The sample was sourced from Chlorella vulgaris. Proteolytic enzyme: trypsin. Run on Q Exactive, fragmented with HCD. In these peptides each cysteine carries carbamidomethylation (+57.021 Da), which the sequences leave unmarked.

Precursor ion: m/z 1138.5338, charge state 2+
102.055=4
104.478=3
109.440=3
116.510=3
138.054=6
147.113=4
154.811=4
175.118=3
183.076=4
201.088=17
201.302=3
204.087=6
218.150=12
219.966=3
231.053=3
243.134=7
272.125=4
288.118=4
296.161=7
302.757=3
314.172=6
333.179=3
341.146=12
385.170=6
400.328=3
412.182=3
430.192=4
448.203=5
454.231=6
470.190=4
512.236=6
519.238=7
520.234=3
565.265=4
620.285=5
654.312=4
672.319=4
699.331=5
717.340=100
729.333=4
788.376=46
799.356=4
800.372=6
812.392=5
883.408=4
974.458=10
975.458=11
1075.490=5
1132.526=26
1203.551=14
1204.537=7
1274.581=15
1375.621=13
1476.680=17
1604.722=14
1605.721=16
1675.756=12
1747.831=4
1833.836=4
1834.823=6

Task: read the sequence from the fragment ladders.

The precursor at m/z 1138.5338, charge 2+, has a neutral mass of 2275.053 Da.

The y series is read from the C-terminus and starts from water plus a proton (19.018):
y1 147.113: +128.095 = K
y2 218.150: +71.037 = A
y3 333.179: +115.029 = D
y4 448.203: +115.024 = D
y5 519.238: +71.035 = A
y6 620.285: +101.047 = T
y7 717.340: +97.055 = P
y8 788.376: +71.036 = A
y9 974.458: +186.082 = W
y10 1075.490: +101.032 = T
y11 1132.526: +57.036 = G
y12 1203.551: +71.025 = A
y13 1274.581: +71.030 = A
y14 1375.621: +101.040 = T
y15 1476.680: +101.059 = T
y? 1833.836: +357.156 = residues not identified by this step
Gap between the last y ion and the whole peptide (MH+): 442.22 = residues not identified by this step

The b series is read from the N-terminus and starts from a proton (1.007):
b2 201.088: +200.081 = a gap (could be A + E, in either order)
b3 314.172: +113.084 = L/I
b? 672.319: +358.147 = residues not identified by this step
b? 729.333: +57.014 = G
b? 800.372: +71.039 = A

The complement of y 1833.836 lies 129.06 from b 314.172: E
The complement of y 1833.836 lies 229.09 from b 672.319: a gap (could be D + N, or Q + T, in either order)

What the steps support is {200.081}LE{229.09}GATTAAGTWAPTADDAK; they leave the rest open. Leu and Ile weigh the same, so both are written L.

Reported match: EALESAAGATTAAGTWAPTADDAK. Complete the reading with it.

The gap of 200.081 is EA, calculated 200.080.
The gap of 229.09 is SAA, calculated 229.106.
Its calculated mass is 2275.060 Da, and the precursor gives 2275.053.

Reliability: high, 99%
Peak annotations: 147.113 (y1), 218.150 (y2), 333.179 (y3), 448.203 (y4), 519.238 (y5), 620.285 (y6), 717.340 (y7), 788.376 (y8), 974.458 (y9), 1075.490 (y10), 1132.526 (y11), 1203.551 (y12), 1274.581 (y13), 1375.621 (y14), 1476.680 (y15), 1833.836 (y20), 201.088 (b2), 314.172 (b3), 672.319 (b7), 729.333 (b8), 800.372 (b9), 430.192 (y4-H2O), 699.331 (y7-H2O), 183.076 (b2-H2O), 296.161 (b3-H2O), 512.236 (b5-H2O), 654.312 (b7-H2O), 883.408 (b10-H2O), 102.055 (a1), 243.134 (internal-LE), 288.118 (internal-ESA), 385.170 (internal-PTAD), 975.458 (y9 M+1)